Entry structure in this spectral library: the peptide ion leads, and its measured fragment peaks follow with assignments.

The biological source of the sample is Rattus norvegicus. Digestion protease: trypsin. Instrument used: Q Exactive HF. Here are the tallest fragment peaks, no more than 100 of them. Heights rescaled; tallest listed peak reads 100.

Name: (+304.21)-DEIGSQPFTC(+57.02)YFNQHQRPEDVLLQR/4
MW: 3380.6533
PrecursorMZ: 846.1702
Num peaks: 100
110.071 13 H immonium
120.081 6 F immonium
136.076 4 Y immonium
138.055 10
159.092 5
168.065 4
175.119 16 y1+
204.087 7
217.133 9 int PF-CO
230.170 4
245.128 5 int PF
246.156 4
274.092 4
323.225 15
346.176 4 int PFT
348.257 25
359.240 6
420.241 5 b1+
451.320 4
472.324 14
549.284 33 b2+
587.351 9
601.328 5
628.414 18 y5+
634.374 4 a3+
662.368 22 b3+
716.393 14
718.912 4
719.389 26 b4+
743.443 4 y6+
749.419 4
750.401 29
778.427 5 a5+
788.411 11 b5-H2O+
806.422 17 b5+
823.450 5
831.421 21
906.485 6 a6+
916.469 8 b6-H2O+
934.480 26 b6+
942.452 5
960.463 18
969.536 8 y8+
1044.003 4
1078.528 8
1080.513 4
1120.494 14
1163.535 3
1199.693 12
1207.524 17
1210.626 3
1253.696 3 y10+
1308.759 15
1309.688 5
1318.559 3
1336.569 6
1336.751 38
1353.776 20
1390.756 7 y11+
1436.814 7
1447.785 4
1464.810 58
1518.819 6 y12+
1534.632 6
1577.815 5
1586.980 3
1622.895 13
1632.858 9 y13+
1633.707 4
1650.889 24
1691.313 8
1691.932 35
1721.963 4
1749.959 12
1762.902 4 y14-NH3+
1779.926 22 y14+
1818.979 11
1820.782 8
1920.028 8
1942.989 29 y15+
1948.023 12
2049.068 3
2077.066 18
2103.019 43 y16+
2146.081 4
2164.098 6
2187.046 10 y17-NH3+
2204.068 64 y17+
2334.117 6 y18-NH3+
2351.134 30 y18+
2430.174 8 y19-H2O+
2431.168 15 y19-NH3+
2448.189 100 y19+
2542.203 5
2558.230 7 y20-H2O+
2568.197 5
2812.263 4
3109.439 4
3126.463 7
3226.500 4
Estimated confidence: 0.99